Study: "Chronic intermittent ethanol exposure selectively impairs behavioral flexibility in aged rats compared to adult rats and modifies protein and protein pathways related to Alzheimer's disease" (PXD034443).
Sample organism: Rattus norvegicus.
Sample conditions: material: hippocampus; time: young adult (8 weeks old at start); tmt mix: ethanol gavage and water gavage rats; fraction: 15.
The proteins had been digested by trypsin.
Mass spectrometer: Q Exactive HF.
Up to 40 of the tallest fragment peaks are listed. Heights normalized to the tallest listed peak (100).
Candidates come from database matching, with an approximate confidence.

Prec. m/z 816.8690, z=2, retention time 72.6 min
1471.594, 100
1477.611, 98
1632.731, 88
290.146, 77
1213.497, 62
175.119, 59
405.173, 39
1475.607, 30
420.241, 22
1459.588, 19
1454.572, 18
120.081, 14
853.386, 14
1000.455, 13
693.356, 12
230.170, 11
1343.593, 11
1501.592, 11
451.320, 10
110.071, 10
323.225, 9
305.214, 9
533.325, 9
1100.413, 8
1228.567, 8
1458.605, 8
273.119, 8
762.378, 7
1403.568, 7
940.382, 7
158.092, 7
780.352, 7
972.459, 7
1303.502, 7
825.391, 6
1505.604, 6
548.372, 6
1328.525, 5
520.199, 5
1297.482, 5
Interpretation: (+304.21)-DLC(+57.02)C(+57.02)FLDDDR (confidence 99%)
Mass error: -0.6 ppm
Bond coverage: 9 of 9
Source protein: Coiled-coil domain containing 85A (Ccdc85a, A0ABK0LS67)
Location: 102-111
Taxon: Rattus norvegicus
Precursor neutral mass: 1631.723 Da
Annotated peaks:
120.081  imm F
158.092  y1-NH3
175.119  y1
273.119  y2-NH3
290.146  y2
305.214  intact tag
405.173  y3
420.241  b1
520.199  y4
533.325  b2
693.356  b3
780.352  y6
825.391  a4
853.386  b4
940.382  y7
972.459  a5
1000.455  b5
1100.413  y8
1213.497  y9
1228.567  b7
1343.593  b8
1632.731  prec